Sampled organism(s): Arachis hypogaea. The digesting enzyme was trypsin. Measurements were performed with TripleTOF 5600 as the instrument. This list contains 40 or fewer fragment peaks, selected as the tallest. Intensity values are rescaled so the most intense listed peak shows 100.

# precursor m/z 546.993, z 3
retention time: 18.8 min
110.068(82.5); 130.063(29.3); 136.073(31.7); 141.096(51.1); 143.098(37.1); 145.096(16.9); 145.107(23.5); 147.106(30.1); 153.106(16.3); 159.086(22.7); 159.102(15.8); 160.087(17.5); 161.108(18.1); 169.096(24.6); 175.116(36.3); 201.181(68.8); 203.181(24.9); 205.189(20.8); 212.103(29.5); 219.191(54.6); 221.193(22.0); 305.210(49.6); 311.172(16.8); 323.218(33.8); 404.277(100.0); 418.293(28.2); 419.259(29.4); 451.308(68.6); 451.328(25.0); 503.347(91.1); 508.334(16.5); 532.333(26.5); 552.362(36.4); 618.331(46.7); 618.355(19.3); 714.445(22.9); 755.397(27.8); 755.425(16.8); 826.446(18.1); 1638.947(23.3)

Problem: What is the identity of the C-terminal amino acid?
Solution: R = arginine.

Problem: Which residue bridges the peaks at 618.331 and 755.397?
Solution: gap=137.066; residue=histidine (H); residue mass=137.059

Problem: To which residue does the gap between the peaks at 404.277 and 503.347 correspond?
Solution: Here the gap is 99.070, a match for valine (V) with its residue mass of 99.068.

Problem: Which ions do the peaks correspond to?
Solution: immonium H = 110.068, y1 = 175.116, whole tag = 305.210, VPN internal = 311.172, b1 = 404.277, b2 = 503.347, y5 = 618.331, b4 = 714.445, y6 = 755.397, y7 = 826.446

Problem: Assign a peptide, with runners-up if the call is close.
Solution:
- [+304.2054]-VVPNVAHGWTVR 99%

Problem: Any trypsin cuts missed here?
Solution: No site was missed.

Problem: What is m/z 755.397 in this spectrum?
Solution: The peak at m/z 755.397 belongs to y6, i.e. the last 6 residues (HGWTVR), charge 1+.

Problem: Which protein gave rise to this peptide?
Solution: Dienelactone hydrolase domain-containing protein (Ahy_B01g055833, A0A445AXA6), residues 207 to 218 (shared; other genes: 1).